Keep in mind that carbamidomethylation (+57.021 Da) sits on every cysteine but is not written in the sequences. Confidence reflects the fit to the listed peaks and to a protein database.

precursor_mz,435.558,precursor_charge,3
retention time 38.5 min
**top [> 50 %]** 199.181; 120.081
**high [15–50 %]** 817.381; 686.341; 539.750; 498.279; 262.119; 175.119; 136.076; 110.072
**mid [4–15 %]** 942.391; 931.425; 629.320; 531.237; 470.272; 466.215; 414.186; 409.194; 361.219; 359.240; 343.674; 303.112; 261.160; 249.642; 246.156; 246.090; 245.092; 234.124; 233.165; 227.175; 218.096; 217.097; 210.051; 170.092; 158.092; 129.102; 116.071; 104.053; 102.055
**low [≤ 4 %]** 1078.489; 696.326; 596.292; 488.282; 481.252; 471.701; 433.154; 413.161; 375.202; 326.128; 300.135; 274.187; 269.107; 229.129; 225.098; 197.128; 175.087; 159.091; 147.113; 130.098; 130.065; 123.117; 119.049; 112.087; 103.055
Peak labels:
  175.119 y1
  274.187 y2
  361.219 y3
  498.279 y4
  249.642 y4^2+
  629.320 y5
  686.341 y6
  343.674 y6^2+
  817.381 y7
  409.194 y7^2+
  931.425 y8
  466.215 y8^2+
  1078.489 y9
  539.750 y9^2+
  596.292 y10^2+
  227.175 b2
  488.282 b4
  158.092 y1-NH3
  481.252 y4-NH3
  531.237 y9-NH3^2+
  470.272 b4-H2O
  199.181 a2
  218.096 internal NM-CO
  225.098 internal HS
  233.165 internal LF-CO
  234.124 internal FN-CO
  246.090 internal NM
  261.160 internal LF
  262.119 internal FN
  269.107 internal MH
  303.112 internal NMG
  326.128 internal GMH
  375.202 internal LFN
  413.161 internal GMHS
  104.053 imm. M
  110.072 imm. H
  112.087 imm. R-NH3
  120.081 imm. F
Ranked matches:
1. LLFNMGMHSVR	99%
Mods: none; Formula: C57H93N17O14S2; Monoisotopic mass: 1303.6529 Da; Cleavages seen: 10 of 10; Protein match: Probable hypoxanthine oxidase XdhD (xdhD, Q8XD64); Protein positions: 25-35; Species: Escherichia coli; Neutral mass: 1303.652 Da

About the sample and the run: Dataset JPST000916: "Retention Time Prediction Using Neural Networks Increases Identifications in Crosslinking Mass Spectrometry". The sample originates from Escherichia coli. Recorded for this sample: strain: K-12 BW25113; material: cell lysate (soluble high molecular weight proteome); treatment: crosslinked with disuccinimidyl suberate; extract: SEC fractions pooled, SCX and hSAX fractionation; fraction: SCX 18, hSAX 10. Cleavage enzyme: trypsin. Instrument | Q Exactive.